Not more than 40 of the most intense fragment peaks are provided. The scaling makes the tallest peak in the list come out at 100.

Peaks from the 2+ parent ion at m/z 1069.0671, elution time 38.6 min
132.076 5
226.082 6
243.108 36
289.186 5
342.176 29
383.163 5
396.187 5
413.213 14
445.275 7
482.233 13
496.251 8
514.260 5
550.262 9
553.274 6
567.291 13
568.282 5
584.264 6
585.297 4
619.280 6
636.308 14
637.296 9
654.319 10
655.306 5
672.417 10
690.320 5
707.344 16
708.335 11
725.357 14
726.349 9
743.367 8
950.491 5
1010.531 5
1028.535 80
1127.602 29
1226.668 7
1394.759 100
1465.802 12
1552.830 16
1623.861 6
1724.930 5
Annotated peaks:
226.082: b(2)-NH3
243.108: b(2)
289.186: y(3)
342.176: b(3)
396.187: b(4)-NH3
413.213: b(4)
445.275: y(5)
496.251: b(5)-H2O
514.260: b(5)
567.291: b(6)-H2O
584.264: PSGDNI internal
585.297: b(6)
654.319: b(7)-H2O
655.306: b(7)-NH3
725.357: b(8)-H2O
743.367: b(8)
1010.531: b(11)
1028.535: y(11)
1127.602: y(12)
1226.668: y(13)
1394.759: y(15)
1465.802: y(16)
1552.830: y(17)
1623.861: y(18)
Match: NQVATASAPAVVPSGDNIGVAAK (high, 99%)
Modified residues: none
Explained intensity: 76%
Bonds covered: 12 of 22
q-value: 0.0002
Measured neutral mass: 2136.120 Da

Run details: Proteins were subjected to digestion with trypsin. Fragmented by HCD.